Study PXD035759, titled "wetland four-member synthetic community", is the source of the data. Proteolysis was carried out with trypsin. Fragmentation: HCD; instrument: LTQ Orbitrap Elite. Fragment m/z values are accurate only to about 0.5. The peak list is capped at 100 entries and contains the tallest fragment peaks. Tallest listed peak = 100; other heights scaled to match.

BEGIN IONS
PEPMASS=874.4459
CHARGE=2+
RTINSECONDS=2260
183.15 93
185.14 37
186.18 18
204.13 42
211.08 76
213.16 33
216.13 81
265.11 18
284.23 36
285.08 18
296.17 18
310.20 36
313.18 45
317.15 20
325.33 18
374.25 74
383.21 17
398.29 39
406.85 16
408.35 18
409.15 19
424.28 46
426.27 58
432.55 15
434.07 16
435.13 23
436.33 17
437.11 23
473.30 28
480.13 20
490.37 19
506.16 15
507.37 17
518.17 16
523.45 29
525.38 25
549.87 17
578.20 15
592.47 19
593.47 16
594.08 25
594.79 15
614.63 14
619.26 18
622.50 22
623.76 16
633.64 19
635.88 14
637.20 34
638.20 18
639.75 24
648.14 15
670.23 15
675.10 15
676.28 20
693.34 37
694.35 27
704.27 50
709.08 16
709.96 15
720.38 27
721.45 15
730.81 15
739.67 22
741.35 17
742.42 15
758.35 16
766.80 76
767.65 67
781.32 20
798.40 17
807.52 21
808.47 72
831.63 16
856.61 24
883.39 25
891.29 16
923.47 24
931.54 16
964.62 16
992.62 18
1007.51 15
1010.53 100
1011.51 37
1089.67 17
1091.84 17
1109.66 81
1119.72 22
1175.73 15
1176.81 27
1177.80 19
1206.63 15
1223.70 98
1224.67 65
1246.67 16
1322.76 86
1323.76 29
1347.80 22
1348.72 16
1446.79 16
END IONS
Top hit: TNPIVNVSDDGYVGIGK, 99%
Formula: C76H122N20O27
Precursor mass error: -0.9 ppm
Share of listed intensity explained: 43%
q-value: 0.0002
Source protein: Peptidase S74 domain-containing protein (Ccel_1519, B8I245)
Residues: 1763-1779
Organism: Ruminiclostridium cellulolyticum
Labelled peaks:
204.13	y2
216.13	b2
296.17	b3-NH3
313.18	b3
317.15	y3
374.25	y4
398.29	a4
408.35	b4-H2O
409.15	b4-NH3
426.27	b4
473.30	y5
507.37	b5-H2O
525.38	b5
693.34	y7
720.38	b7-H2O
766.80	y15++
807.52	b8-H2O
808.47	y8
923.47	y9
1010.53	y10
1011.51	y10 13C
1109.66	y11
1206.63	y12-NH3
1223.70	y12
1224.67	y12 13C
1322.76	y13
1323.76	y13 13C